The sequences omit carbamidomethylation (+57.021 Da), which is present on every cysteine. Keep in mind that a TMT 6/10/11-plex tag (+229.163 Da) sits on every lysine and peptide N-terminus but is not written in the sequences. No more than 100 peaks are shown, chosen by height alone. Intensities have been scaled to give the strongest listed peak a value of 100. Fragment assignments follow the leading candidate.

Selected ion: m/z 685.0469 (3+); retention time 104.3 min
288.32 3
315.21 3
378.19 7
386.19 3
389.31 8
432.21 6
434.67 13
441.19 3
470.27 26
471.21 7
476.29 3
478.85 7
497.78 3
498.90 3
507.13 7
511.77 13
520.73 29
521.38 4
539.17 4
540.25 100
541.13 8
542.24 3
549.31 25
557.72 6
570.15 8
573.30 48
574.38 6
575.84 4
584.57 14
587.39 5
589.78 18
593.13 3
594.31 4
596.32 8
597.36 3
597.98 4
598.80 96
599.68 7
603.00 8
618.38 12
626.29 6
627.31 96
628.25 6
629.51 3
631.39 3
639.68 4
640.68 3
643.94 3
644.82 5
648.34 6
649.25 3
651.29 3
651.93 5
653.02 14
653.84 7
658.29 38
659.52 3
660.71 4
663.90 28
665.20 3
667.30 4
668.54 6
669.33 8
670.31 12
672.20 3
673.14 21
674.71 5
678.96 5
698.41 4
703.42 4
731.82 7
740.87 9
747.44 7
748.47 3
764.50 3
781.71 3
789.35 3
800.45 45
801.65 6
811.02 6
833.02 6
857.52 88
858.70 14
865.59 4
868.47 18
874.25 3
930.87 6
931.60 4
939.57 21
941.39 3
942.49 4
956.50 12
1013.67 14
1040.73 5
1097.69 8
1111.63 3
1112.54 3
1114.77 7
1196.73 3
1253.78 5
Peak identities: 389.31 (y3+) | 476.29 (y4+) | 573.30 (y5+) | 800.45 (y7+) | 857.52 (y8+) | 956.50 (y9+) | 478.85 (y9++) | 1013.67 (y10+) | 698.41 (y14++) | 587.39 (b4+) | 658.29 (b5+) | 868.47 (b7+) | 520.73 (b9++) | 1196.73 (b11+) | 598.80 (b11++) | 627.31 (b12++) | 740.87 (b14++) | 669.33 (y6-H2O+) | 670.31 (y6-NH3+) | 584.57 (y12-H2O++) | 511.77 (b9-H2O++) | 540.25 (b10-H2O++) | 589.78 (b11-H2O++) | 618.38 (b12-H2O++) | 939.57 (b8+ or y9-NH3+) | 1097.69 (b10+ or y11-NH3+) | 574.38 (y5+ iso1) | 801.65 (y7+ iso1) | 858.70 (y8+ iso1)
Candidates, best first:
- GADNAPLATGVGINPSTLR (prob. 99%)
Mods: only the fixed ones
Calculated mass: 2052.1167 Da
Mass error: +1.1 ppm
Explained intensity: 64%
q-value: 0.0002
Source protein: Hydrogenase-like Nar1 protein (PAPYR_8084, A0ABQ8UGR6)
Neutral mass: 2052.119 Da
Residues the ladder does not order: G1-N4, P6-L7, A8-T9, I13-N14, T17-R19

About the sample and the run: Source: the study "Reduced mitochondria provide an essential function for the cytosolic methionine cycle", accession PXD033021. Material from Paratrimastix pyriformis was analysed. Sample conditions: material: cells; tmt channels: differential centrifugation subcellular fractions (LOPIT). Protease for the digest: trypsin. Instrument: Orbitrap Fusion; fragmentation: CID. Fragment tolerance: 0.5 m/z.